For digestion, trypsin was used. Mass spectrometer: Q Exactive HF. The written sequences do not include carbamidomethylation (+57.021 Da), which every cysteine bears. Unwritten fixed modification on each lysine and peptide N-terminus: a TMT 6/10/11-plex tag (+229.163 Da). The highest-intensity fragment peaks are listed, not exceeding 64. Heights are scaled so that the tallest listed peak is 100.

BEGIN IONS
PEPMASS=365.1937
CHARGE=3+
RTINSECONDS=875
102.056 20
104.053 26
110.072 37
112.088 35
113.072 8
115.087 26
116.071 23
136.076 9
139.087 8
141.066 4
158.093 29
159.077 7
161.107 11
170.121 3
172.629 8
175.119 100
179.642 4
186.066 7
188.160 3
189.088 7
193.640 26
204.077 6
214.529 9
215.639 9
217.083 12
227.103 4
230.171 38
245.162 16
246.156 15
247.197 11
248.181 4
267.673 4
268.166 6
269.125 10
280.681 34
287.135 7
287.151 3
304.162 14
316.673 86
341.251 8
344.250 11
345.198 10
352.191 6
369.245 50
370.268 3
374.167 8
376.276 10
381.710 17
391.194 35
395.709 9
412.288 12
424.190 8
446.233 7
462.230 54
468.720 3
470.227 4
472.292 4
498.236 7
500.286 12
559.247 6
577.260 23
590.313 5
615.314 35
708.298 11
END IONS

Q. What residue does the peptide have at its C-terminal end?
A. R, arginine.

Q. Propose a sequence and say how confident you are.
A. RMDASER
Probability: 99%
Runners-up: none close

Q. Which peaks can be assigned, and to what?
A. 102.056 is E immonium; 104.053 is M immonium; 112.088 is R-NH3 immonium; 141.066 is internal AS-H2O; 158.093 is y1-NH3; 159.077 is internal AS; 175.119 is y1; 189.088 is internal SE-CO; 193.640 is b1(2+); 217.083 is internal SE; 230.171 is whole tag; 287.135 is y2-NH3; 304.162 is y2; 316.673 is b3(2+); 352.191 is b4(2+); 374.167 is y3-NH3; 391.194 is y3; 395.709 is b5(2+); 462.230 is y4; 500.286 is b2-NH3; 559.247 is y5-H2O; 577.260 is y5; 615.314 is b3-NH3; 708.298 is y6

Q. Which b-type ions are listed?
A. b1, b3, b4 and b5.

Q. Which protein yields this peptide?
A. Retinal dehydrogenase 2 (Aldh1a2, Q62148), residues 96 to 102; it is shared, with other genes numbering 1.